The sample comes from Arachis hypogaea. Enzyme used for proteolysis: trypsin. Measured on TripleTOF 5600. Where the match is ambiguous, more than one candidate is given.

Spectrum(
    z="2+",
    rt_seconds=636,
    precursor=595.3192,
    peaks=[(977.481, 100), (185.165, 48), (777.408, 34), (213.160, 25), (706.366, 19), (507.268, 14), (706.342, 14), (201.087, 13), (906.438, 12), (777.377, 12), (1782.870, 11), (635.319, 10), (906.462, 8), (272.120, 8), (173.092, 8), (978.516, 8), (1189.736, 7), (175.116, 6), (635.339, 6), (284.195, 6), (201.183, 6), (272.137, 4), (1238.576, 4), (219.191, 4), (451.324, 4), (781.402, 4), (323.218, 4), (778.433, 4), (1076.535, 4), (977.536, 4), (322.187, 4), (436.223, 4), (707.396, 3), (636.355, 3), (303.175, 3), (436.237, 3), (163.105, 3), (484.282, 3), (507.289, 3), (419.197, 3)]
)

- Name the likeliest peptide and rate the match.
  LVAEAAQANFR [99%]

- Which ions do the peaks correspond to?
  175.12 = y1 +R, 322.19 = y2 +F, 436.24 = y3 +N, 507.27 = y4 +A, 635.32 = y5 +Q, 706.37 = y6 +A, 777.41 = y7 +A, 906.44 = y8 +E, 977.48 = y9 +A, 1076.54 = y10 +V, 213.16 = b2 +LV, 284.20 = b3 +A, 484.28 = b5 +EA, 419.20 = y3-17, 185.17 = a2, 173.09 = internal-AE-28, 201.09 = internal-AE

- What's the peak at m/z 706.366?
  The ion y6 gives the peak at m/z 706.366; it corresponds to the last 6 residues (AQANFR), charge 1+.